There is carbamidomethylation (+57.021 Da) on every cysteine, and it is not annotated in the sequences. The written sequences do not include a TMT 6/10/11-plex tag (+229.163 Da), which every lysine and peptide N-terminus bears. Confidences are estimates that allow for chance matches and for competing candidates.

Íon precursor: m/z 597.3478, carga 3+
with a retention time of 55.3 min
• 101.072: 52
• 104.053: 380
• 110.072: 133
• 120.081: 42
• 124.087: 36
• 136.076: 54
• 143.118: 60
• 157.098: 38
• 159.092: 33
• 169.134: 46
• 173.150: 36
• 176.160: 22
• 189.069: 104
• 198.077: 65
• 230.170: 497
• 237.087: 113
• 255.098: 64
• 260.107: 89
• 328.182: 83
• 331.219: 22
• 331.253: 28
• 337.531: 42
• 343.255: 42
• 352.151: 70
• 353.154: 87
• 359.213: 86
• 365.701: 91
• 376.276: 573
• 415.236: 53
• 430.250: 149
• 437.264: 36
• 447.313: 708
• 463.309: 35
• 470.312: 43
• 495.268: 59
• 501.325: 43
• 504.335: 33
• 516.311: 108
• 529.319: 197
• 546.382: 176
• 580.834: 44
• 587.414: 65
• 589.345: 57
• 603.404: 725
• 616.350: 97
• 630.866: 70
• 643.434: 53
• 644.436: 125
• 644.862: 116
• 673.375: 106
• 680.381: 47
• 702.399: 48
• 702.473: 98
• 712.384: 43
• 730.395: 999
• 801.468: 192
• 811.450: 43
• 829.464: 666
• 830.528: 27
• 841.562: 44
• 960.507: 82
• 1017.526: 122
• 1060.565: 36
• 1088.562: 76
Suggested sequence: EAVSGGVMGAVGVAK
Reliability: 99%
Modifications: only the fixed ones; Calculated monoisotopic mass: 1789.0173 Da; Error: +2.4 ppm; Share of listed intensity explained: 75%; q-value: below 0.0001; From protein: Perilipin-4 (Plin4, O88492); Protein's organism: Mus musculus; Precursor neutral mass: 1789.022 Da
Annotated peaks:
376.276,y1+
447.313,y2+
546.382,y3+
603.404,y4+
702.473,y5+
830.528,y7+
359.213,b1+
430.250,b2+
529.319,b3+
616.350,b4+
673.375,b5+
730.395,b6+
829.464,b7+
960.507,b8+
1017.526,b9+
1088.562,b10+
712.384,b6-H2O+
811.450,b7-H2O+
331.219,a1+
501.325,a3+
702.399,a6+
801.468,a7+
1060.565,a10+
157.098,GV internal
189.069,MG internal
260.107,MGA internal
104.053,immonium M
230.170,whole tag

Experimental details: Taxon: Mus musculus. Experimental condition: material: skeletal muscle. For digestion, trypsin was used. Mass spectrometer used: Q Exactive HF.